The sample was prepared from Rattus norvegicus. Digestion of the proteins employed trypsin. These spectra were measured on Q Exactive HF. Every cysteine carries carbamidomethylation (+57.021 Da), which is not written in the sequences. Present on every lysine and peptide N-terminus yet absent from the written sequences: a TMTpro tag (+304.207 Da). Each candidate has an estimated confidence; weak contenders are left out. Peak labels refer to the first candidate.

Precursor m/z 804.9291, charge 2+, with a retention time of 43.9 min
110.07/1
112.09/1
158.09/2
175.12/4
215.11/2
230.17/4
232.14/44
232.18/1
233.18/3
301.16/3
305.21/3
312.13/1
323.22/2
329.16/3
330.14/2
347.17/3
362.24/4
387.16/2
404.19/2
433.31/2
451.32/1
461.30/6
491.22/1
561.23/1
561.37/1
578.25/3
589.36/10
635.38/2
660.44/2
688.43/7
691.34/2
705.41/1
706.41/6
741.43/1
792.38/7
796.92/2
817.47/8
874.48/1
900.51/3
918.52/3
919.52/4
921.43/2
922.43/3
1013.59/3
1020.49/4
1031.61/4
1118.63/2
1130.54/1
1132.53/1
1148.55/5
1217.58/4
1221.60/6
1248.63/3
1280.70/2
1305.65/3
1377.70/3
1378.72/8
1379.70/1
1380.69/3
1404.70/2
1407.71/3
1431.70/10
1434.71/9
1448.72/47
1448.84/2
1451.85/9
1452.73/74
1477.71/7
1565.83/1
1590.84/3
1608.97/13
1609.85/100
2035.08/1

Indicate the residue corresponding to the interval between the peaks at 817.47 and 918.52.
Taking the difference yields 101.05, in agreement with threonine (T), residue mass 101.05.

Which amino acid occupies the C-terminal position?
Arginine, written R.

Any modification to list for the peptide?
No, there is none to report.

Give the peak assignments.
- 175.12: y1+ +R
- 232.14: y2+ +G
- 347.17: y3+ +D
- 404.19: y4+ +G
- 491.22: y5+ +S
- 578.25: y6+ +S
- 691.34: y7+ +I
- 792.38: y8+ +T
- 921.43: y9+ +E
- 1020.49: y10+ +V
- 1148.55: y11+ +Q
- 362.24: b1+ +G
- 461.30: b2+ +V
- 589.36: b3+ +Q
- 688.43: b4+ +V
- 817.47: b5+ +E
- 918.52: b6+ +T
- 1031.61: b7+ +I
- 1118.63: b8+ +S
- 158.09: y1-NH3+
- 215.11: y2-NH3+
- 329.16: y3-H2O+
- 330.14: y3-NH3+
- 387.16: y4-NH3+
- 561.23: y6-NH3+
- 1130.54: y11-H2O+
- 900.51: b6-H2O+
- 1013.59: b7-H2O+
- 433.31: a2+
- 561.37: a3+
- 660.44: a4+
- 112.09: R-NH3 immonium
- 305.21: whole tag

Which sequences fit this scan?
GVQVETISSGDGR [confident]

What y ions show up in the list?
y1, y2, y3, y4, y5, y6, y7, y8, y9, y10 and y11.

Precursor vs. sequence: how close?
The calculated value is m/z 804.9293, and the resulting error is -0.2 ppm.

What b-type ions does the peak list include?
b1, b2, b3, b4, b5, b6, b7 and b8.

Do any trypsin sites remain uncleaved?
It has none.